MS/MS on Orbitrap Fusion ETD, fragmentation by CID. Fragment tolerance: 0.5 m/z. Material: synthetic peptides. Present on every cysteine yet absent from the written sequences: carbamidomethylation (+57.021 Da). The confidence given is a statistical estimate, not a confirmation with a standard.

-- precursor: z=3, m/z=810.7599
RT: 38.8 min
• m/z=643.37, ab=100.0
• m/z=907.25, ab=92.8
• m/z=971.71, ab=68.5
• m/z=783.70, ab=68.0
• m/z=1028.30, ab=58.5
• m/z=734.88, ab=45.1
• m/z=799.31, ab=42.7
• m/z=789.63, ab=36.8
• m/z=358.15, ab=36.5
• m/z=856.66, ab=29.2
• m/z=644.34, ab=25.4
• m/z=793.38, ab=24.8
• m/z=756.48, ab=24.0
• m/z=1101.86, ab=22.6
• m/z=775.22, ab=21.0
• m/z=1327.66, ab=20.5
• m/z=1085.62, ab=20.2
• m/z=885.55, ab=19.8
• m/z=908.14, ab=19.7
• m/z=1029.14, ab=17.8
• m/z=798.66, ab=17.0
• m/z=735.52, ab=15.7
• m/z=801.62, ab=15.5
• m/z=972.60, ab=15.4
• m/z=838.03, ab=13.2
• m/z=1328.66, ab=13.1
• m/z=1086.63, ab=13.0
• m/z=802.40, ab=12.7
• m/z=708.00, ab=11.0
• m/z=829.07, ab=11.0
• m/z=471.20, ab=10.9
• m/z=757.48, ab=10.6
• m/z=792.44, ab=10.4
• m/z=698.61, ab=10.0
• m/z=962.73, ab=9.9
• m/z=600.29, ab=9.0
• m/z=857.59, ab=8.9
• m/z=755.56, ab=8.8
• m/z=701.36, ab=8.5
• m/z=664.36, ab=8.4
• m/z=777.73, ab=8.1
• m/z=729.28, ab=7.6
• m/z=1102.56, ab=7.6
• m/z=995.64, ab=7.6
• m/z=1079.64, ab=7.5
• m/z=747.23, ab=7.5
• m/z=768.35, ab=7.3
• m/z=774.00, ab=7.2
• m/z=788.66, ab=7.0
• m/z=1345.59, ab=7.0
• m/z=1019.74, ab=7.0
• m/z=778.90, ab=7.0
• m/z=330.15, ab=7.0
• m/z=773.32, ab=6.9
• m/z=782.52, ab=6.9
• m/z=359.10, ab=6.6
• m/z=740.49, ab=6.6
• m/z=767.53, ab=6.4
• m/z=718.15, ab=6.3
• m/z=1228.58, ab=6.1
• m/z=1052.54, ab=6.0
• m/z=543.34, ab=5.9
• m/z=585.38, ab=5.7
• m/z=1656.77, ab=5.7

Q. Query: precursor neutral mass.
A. Neutral mass: 2429.258 Da; formula: (m/z − 1.00728) × 3.

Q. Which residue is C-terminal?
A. K (lysine).

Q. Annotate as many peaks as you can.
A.
643.37 → y6
756.48 → y7 +I
885.55 → y8 +E
1085.62 → y10 +SL
543.34 → y10²⁺
718.15 → y13²⁺ +HLV
775.22 → y14²⁺ +N
856.66 → y15²⁺ +Y
907.25 → y16²⁺ +T
971.71 → y17²⁺ +E
1028.30 → y18²⁺ +L
1101.86 → y19²⁺ +M[Oxidation]
734.88 → y19³⁺
1345.59 → b11
773.32 → b13²⁺ +SL
838.03 → b14²⁺ +E
962.73 → y17-H2O²⁺
358.15 → b3-H2O
471.20 → b4-H2O
600.29 → b5-H2O
701.36 → b6-H2O
1228.58 → b10-H2O
1327.66 → b11-H2O
664.36 → b11-H2O²⁺
708.00 → b12-H2O²⁺
1656.77 → b14-H2O
829.07 → b14-H2O²⁺
359.10 → b3-H2O isotope
644.34 → y6 isotope
757.48 → y7 isotope
1086.63 → y10 isotope
1328.66 → b11-H2O isotope

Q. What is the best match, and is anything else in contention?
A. EVM[Oxidation]LETYNHLVSLEIPSSKPK, 0.99

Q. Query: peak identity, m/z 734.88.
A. What appears at m/z 734.88 is y19³⁺, namely the last 19 residues (MLETYNHLVSLEIPSSKPK), charge 3+.

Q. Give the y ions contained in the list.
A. y6, y7, y8, y10, y13, y14, y15, y16, y17, y18 and y19.

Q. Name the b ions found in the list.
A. b11, b13 and b14.

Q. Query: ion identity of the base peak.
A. m/z 643.37 is labelled y6, which refers to the last 6 residues (PSSKPK), charge 1+.